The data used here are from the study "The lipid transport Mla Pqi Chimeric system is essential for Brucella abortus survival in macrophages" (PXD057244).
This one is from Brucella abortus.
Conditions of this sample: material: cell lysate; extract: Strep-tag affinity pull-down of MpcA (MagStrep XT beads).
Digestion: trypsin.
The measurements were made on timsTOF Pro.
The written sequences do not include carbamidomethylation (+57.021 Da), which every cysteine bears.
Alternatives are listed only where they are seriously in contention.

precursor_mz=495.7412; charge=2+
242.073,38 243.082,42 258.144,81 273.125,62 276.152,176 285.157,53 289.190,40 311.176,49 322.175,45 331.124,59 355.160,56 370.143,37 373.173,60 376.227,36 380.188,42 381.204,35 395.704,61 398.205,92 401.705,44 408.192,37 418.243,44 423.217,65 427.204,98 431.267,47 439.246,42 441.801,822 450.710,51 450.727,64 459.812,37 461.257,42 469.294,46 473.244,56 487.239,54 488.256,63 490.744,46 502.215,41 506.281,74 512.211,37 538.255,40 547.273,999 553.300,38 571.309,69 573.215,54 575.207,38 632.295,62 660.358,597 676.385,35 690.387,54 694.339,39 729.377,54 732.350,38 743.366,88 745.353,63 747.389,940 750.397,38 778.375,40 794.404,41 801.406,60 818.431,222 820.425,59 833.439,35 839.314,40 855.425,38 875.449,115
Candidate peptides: {"N(deam)GASLGDVEK": 0.99}
Mods: deamidation on N1; Calculated mass: 989.4666 Da; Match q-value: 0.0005; From protein: Hypothetical protease (BruAb2_0203, Q579N7); Protein positions: 353-362; Observed mass: 989.468 Da
Matched peaks: 547.27 y5 | 747.39 y7 | 660.36 y6 | 818.43 y8 | 875.45 y9 | 258.14 y2-H2O | 373.17 internal-SLGD | 801.41 y8-NH3 | 331.12 b4 | 729.38 y7-H2O